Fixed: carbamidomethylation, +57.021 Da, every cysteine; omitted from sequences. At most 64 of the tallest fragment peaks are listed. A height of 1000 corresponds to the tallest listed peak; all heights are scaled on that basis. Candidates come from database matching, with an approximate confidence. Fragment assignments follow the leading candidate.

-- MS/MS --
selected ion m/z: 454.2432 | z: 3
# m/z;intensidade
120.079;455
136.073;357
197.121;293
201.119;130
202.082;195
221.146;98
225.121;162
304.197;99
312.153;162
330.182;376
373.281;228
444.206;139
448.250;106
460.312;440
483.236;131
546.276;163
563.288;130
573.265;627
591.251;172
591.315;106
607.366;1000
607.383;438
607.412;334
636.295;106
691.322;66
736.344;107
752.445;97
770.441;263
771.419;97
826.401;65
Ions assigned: 373.281: y3 +IIK | 460.312: y4 +S | 607.383: y5 +F | 304.197: y5++ | 770.441: y6 +Y | 444.206: b4 | 752.445: y6-H2O | 225.121: b2-H2O | 312.153: b3-H2O | 573.265: b5-H2O | 736.344: b6-H2O | 202.082: int. SN | 120.079: Imm-F | 136.073: Imm-Y
First choice: ELSNFYFSIIK
Assignment confidence: almost certain
Theoretical neutral mass: 1359.7075 Da
Mass error: +0.2 ppm
Share of listed intensity explained: 53%
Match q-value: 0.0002
Protein's organism: Homo sapiens
Precursor neutral mass: 1359.708 Da
Order not fixed by the main ion series: E1-N4, I9-K11

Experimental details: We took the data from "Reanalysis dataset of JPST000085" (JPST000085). The sample under study is from Homo sapiens. Recorded for this sample: strain: 585A1 induced pluripotent stem cell line; material: cells. Protein cleavage by trypsin. MS/MS acquired on TripleTOF 5600.